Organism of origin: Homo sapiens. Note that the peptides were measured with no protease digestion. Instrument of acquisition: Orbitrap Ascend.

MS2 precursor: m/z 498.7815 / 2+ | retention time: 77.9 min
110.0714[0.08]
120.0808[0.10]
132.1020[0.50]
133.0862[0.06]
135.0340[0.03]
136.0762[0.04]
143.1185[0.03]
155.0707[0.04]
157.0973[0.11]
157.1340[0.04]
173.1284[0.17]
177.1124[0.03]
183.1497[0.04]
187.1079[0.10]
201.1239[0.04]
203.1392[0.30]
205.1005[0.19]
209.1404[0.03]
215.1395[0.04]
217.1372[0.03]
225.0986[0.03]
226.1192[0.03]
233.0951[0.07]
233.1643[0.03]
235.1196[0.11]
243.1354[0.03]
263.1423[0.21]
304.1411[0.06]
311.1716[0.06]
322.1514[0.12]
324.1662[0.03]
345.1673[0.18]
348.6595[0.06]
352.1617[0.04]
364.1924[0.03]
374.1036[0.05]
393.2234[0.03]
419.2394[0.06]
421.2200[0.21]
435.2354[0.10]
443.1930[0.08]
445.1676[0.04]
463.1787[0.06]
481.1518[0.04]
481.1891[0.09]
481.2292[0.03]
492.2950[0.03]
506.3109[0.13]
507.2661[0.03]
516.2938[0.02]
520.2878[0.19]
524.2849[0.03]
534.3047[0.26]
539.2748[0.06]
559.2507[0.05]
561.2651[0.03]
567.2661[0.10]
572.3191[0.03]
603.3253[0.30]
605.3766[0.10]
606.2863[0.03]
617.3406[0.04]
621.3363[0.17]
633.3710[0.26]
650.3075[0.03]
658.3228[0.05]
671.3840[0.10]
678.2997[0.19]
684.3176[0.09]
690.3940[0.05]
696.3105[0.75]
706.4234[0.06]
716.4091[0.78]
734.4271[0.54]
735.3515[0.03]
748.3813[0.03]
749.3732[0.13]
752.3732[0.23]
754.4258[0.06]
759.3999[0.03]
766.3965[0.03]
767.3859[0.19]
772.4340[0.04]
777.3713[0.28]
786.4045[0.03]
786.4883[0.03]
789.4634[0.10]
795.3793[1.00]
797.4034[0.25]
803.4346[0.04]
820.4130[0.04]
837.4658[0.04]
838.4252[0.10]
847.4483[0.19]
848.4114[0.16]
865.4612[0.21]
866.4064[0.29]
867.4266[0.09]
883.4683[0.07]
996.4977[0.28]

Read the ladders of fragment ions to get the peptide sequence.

With m/z 498.7815 and charge 2+, the precursor has a neutral mass of 995.548 Da.

The y-ion series, read from the C-terminus, with a start of 19.018 (water plus a proton):
y1 132.1020: +113.0842 = L/I
y2 263.1423: +131.0403 = M
y3 364.1924: +101.0501 = T
y(n) 883.4683: +519.2759 = a stretch of undetermined residues
Remaining mass between the last y ion and MH+: 113.09 = L/I

Take a proton (1.007) as the start and read the b series from the N-terminus:
b(n) 435.2354: +434.2281 = a stretch of undetermined residues
b(n) 534.3047: +99.0693 = V
b(n) 633.3710: +99.0663 = V
b(n) 734.4271: +101.0561 = T
b(n) 865.4612: +131.0341 = M
Beyond the last b ion, up to the whole peptide (MH+, less water): 113.08 = L/I

Joining the ladders at b 435.2354 and y 883.4683: 321.14 = a stretch of undetermined residues

These singly charged ions give only part of the sequence: L<321.14>VVTML. L stands for leucine or isoleucine, which have the same mass.

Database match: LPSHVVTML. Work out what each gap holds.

Gap 321.14 -> PSH (321.144)
Total: 995.547 Da calculated, 995.548 Da from the precursor.

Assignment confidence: high, 98%
Ion assignments:
132.1020	y1
263.1423	y2
364.1924	y3
883.4683	y8
435.2354	b4
534.3047	b5
633.3710	b6
734.4271	b7
865.4612	b8
516.2938	b5-H2O
716.4091	b7-H2O
847.4483	b8-H2O
183.1497	a2
506.3109	a5
605.3766	a6
706.4234	a7
837.4658	a8
304.1411	internal PSH-H2O
322.1514	internal PSH
324.1662	internal SHV
421.2200	internal PSHV
520.2878	internal PSHVV
621.3363	internal PSHVVT
110.0714	H immonium